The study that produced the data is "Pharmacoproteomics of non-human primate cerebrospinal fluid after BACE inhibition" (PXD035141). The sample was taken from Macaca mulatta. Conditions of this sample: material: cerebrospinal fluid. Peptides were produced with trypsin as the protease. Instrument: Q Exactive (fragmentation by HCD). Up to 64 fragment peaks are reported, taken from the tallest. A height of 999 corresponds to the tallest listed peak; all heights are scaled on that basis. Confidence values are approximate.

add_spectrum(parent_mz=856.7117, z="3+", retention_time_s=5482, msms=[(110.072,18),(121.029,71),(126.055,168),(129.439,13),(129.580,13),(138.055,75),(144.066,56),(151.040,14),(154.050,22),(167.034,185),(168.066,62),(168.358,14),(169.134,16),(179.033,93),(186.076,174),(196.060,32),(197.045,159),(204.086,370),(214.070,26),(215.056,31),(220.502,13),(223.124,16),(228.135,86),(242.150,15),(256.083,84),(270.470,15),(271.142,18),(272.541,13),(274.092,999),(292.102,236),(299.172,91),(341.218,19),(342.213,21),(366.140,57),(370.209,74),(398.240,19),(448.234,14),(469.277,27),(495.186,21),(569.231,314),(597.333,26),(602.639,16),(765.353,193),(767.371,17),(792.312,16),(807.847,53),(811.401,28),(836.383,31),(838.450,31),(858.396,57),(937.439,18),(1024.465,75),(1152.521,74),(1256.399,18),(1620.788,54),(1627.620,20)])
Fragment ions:
* 274.092 = NeuAc-H2O oxonium
* 204.086 = HexNAc oxonium
* 569.231 = y5
* 292.102 = NeuAc oxonium
* 765.353 = y7
* 186.076 = HexNAc-H2O oxonium
* 299.172 = b3
* 228.135 = b2
* 1024.465 = y10
* 138.055 = HexNAc fragment oxonium
* 370.209 = b4
* 1152.521 = y12
* 168.066 = HexNAc-2H2O oxonium
* 366.140 = HexHexNAc oxonium
* 144.066 = HexNAc fragment oxonium
* 1620.788 = Y0
* 838.450 = b10-H2O
* 836.383 = y8
* 469.277 = b5
* 597.333 = b7
* 342.213 = a4
* 271.142 = int. QAA
* 110.072 = immonium H
* 937.439 = y9
* 242.150 = int. AAV
Peptide: VQAAVGASTAPVPSDNH + O-linked sugar of composition HexNAc1Hex1NeuAc2 (+947.323 Da) (site open), 0.90